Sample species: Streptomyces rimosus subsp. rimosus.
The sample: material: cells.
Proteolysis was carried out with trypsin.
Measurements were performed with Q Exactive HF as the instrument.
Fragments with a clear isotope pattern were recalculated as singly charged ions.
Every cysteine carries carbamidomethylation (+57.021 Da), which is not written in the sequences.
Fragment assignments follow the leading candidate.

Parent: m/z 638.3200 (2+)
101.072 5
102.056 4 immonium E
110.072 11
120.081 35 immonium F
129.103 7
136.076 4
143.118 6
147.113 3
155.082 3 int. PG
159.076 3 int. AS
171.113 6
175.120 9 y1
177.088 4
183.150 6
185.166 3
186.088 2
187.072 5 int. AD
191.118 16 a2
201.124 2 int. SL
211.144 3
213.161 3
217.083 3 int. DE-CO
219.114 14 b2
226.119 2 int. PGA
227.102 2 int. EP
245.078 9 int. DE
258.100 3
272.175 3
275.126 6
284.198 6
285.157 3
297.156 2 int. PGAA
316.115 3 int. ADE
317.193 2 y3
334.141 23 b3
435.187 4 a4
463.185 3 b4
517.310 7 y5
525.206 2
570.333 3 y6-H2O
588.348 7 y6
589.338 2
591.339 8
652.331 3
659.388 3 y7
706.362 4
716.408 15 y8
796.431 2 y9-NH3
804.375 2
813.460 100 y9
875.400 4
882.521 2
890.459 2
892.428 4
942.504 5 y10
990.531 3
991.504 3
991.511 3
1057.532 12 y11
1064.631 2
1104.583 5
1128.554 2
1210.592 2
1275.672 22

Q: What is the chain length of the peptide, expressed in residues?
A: Residues: 13.

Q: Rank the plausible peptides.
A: FADEPGAASLAAR
Confidence: very high

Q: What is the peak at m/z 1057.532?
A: The peak at m/z 1057.532 is the ion y11, which here means the last 11 residues (DEPGAASLAAR), charge 1+.

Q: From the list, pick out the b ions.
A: b2, b3 and b4.

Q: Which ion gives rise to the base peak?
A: Assignment for m/z 813.460: y9, i.e. the last 9 residues (PGAASLAAR), charge 1+.